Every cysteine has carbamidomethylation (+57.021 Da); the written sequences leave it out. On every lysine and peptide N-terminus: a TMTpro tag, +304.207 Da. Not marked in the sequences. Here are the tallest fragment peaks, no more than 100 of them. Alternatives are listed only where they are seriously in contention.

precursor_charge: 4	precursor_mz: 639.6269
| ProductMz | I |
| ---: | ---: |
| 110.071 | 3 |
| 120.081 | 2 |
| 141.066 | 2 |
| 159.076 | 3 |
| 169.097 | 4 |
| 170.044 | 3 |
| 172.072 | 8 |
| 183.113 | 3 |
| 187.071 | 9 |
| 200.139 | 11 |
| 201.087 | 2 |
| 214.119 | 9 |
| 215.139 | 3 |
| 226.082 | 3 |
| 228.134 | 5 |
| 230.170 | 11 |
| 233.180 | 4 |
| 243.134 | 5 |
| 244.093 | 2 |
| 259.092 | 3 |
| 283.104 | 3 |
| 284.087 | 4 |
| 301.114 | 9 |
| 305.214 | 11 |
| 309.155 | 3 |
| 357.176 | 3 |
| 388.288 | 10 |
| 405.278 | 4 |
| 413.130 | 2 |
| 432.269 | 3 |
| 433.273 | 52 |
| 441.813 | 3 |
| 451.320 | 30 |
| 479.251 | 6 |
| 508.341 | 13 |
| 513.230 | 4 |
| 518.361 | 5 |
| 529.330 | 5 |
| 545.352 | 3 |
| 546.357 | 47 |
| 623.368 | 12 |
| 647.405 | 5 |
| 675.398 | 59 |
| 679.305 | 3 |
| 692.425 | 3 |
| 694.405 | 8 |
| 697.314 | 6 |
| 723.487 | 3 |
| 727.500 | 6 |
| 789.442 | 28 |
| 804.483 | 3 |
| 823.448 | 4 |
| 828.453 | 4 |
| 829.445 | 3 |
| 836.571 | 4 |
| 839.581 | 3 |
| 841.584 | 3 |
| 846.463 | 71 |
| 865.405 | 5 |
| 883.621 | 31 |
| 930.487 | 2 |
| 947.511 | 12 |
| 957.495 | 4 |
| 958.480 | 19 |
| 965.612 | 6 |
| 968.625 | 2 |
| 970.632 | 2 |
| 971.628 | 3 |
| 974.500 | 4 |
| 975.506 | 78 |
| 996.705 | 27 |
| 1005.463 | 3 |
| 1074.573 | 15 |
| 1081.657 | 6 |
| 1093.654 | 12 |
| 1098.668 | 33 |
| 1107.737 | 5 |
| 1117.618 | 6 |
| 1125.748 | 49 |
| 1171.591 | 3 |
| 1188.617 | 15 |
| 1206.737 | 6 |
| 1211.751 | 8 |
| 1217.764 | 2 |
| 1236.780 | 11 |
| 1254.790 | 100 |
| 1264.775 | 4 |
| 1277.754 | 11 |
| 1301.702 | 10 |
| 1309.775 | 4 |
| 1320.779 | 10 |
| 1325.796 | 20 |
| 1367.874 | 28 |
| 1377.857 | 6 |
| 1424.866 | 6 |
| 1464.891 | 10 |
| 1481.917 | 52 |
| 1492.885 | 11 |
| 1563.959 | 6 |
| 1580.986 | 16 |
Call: QLENGEVNIEELKK [very high]
PTMs: only the fixed ones; Calculated mass: 2554.4788 Da; Error: -0.1 ppm; Explained intensity: 74%; Cleavages seen: 13 of 13; Species: Rattus norvegicus; Precursor neutral mass: 2554.478 Da; Order not fixed by the main ion series: none
Annotated peaks:
- 1254.790: y5
- 975.506: b6
- 846.463: b5
- 675.398: b3
- 433.273: b1
- 1481.917: y7
- 1125.748: y4
- 546.357: b2
- 883.621: y2
- 451.320: y1
- 1367.874: y6
- 789.442: b4
- 996.705: y3
- 958.480: b6-17
- 1580.986: y8
- 1188.617: b8
- 1074.573: b7
- 947.511: a6
- 200.139: int. NI-28
- 305.214: tag ion
- 1236.780: y5-18
- 1464.891: y7-17
- 1301.702: b9
- 214.119: int. VN
- 301.114: int. ENG
- 187.071: int. GE
- 172.072: int. NG
- 1563.959: y8-17
- 529.330: b2-17
- 1107.737: y4-18
- 647.405: a3
- 243.134: int. LE
- 518.361: a2
- 228.134: int. NI
- 828.453: b5-18
- 405.278: a1
- 957.495: b6-18
- 357.176: int. LEN
- 226.082: int. EN-18
- 1171.591: b8-17
- 804.483: int. EELK
- 259.092: int. EE
- 159.076: int. GE-28
- 283.104: int. ENG-18
- 215.139: int. LE-28
- 244.093: int. EN

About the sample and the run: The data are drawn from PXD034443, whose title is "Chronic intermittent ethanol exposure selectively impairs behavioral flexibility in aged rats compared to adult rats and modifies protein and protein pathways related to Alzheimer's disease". The specimen is from Rattus norvegicus. Sample details: material: hippocampus; time: young adult (8 weeks old at start); tmt mix: ethanol gavage and water gavage rats; fraction: 23. Peptides were produced with trypsin as the protease. Analysis was carried out on Q Exactive HF.